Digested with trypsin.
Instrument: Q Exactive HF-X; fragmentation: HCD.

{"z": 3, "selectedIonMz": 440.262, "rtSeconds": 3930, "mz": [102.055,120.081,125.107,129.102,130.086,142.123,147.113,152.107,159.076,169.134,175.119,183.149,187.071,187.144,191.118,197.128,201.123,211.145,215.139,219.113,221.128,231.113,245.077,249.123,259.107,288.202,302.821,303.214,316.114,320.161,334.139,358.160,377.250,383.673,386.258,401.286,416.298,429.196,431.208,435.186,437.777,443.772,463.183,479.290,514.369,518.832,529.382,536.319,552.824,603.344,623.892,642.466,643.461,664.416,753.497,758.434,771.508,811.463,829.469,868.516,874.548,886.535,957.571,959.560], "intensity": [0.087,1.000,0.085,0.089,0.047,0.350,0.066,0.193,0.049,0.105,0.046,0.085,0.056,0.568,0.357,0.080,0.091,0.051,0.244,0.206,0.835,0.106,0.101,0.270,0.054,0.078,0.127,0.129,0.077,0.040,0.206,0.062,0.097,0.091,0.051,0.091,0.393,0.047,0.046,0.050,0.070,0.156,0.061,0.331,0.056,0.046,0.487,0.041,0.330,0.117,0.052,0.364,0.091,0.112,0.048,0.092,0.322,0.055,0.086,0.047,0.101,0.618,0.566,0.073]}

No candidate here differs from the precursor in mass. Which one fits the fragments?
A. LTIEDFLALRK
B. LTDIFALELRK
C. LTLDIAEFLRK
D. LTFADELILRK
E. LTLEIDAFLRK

Result: D, LTFADELILRK. Matched b and y ions by option: 6 for A, 6 for B, 6 for C, 14 for D and 6 for E.

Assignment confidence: confident
Annotation: 102.055: E immonium | 120.081: F immonium | 129.102: y1-H2O | 130.086: y1-NH3 | 147.113: y1 | 159.076: int AD-CO | 187.071: int AD | 187.144: a2 | 191.118: int FA-CO | 197.128: b2-H2O | 215.139: b2 | 219.113: int FA | 221.128: int TF-CO | 231.113: int TF-H2O | 245.077: int DE | 249.123: int TF | 303.214: y2 | 316.114: int ADE | 320.161: int TFA | 334.139: int FAD | 358.160: int DEL | 377.250: y6-H2O(2+) | 386.258: y6(2+) | 416.298: y3 | 429.196: int ADEL | 435.186: int TFAD | 443.772: y7(2+) | 463.183: int FADE | 479.290: y8(2+) | 529.382: y4 | 552.824: y9(2+) | 603.344: y10(2+) | 642.466: y5 | 753.497: y6-H2O | 771.508: y6 | 868.516: y7-H2O | 886.535: y7 | 957.571: y8